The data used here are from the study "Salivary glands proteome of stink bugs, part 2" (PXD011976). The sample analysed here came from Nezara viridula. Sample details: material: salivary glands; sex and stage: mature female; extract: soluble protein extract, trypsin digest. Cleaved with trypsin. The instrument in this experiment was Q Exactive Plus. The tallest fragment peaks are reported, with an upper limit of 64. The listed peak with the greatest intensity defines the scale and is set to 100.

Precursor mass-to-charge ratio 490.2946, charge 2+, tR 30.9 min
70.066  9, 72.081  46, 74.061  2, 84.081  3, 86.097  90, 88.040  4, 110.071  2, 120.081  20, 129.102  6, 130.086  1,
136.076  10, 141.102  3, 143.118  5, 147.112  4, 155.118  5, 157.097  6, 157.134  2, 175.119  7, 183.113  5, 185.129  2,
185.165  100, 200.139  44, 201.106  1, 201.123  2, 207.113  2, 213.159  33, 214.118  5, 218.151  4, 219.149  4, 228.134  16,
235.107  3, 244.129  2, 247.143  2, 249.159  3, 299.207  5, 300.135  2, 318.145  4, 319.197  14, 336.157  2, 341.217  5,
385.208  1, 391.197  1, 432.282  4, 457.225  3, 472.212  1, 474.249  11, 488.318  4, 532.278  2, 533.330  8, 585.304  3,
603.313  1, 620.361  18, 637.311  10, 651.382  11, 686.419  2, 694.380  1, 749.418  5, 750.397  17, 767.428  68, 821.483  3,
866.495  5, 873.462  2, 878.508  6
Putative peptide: LVFSTITAK
P(correct): 99%
PTMs: none | Theoretical neutral mass: 978.5750 Da | Precursor mass error: -0.3 ppm | Backbone bonds with an ion: 8 of 8 | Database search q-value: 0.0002 | Protein: 26S proteasome regulatory subunit 6B (NEZAVI_LOCUS3231, A0A9P0H288) | Residues: 340-348 | Protein's organism: Nezara viridula
Ions assigned:
mz,ion
72.08,imm. V
74.06,imm. T
84.08,imm. K-NH3
86.10,imm. L/I
120.08,imm. F
129.10,y1-H2O
130.09,y1-NH3
147.11,y1
185.17,a2
200.14,y2-H2O
201.12,y2-NH3
207.11,int(FS-CO)
213.16,b2
218.15,y2
219.15,int(VF-CO)
235.11,int(FS)
247.14,int(VF)
318.15,int(FST-H2O)
319.20,y3
336.16,int(FST)
432.28,y4
533.33,y5
620.36,y6
749.42,y7-H2O
750.40,y7-NH3
767.43,y7
866.50,y8